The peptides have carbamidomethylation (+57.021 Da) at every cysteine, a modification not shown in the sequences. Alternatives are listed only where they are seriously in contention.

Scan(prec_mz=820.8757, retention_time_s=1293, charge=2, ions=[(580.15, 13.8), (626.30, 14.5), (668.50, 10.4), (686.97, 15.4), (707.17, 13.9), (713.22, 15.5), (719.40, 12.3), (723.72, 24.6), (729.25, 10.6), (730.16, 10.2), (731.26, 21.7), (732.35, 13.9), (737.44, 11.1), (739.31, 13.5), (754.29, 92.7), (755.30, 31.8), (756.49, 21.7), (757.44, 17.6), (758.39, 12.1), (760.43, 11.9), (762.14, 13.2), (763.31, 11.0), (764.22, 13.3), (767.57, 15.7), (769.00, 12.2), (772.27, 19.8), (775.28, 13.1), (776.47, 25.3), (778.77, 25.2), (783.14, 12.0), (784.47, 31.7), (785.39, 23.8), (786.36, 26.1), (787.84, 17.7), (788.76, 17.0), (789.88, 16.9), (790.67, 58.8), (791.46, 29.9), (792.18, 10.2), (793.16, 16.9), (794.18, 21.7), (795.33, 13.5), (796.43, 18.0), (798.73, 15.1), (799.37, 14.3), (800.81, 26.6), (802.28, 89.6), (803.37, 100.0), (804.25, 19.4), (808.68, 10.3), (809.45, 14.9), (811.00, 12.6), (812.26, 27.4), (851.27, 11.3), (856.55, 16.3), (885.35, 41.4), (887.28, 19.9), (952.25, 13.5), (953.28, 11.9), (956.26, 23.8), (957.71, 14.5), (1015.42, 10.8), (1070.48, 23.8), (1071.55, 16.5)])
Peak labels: 754.29: y7+, 885.35: y8+ +M, 956.26: y9+ +A, 1070.48: y10+ +N, 887.28: b9+, 739.31: b8-NH3+, 755.30: y7+ iso1
Candidates:
1. AADEALNAMPSNGSHR [high]
Molecular formula: C65H105N23O25S
Theoretical neutral mass: 1639.7373 Da
Mass error: -0.3 ppm
Share of listed intensity explained: 18%
Bond coverage: 4 of 15
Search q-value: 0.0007
Taxon: Mus musculus
Precursor neutral mass: 1639.737 Da
Order not shown by the fragments: A1-L6, P10-R16

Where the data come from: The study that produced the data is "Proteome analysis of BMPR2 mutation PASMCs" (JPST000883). Species sampled: Mus musculus. Conditions of this sample: material: pulmonary artery smooth muscle cells; genotype: BMPR2 mutant, PERK conditional knockout; treatment: hypoxia. Digestion protease: trypsin. Instrument used: Orbitrap Fusion ETD. Fragment masses are of low resolution, good to about 0.5 m/z.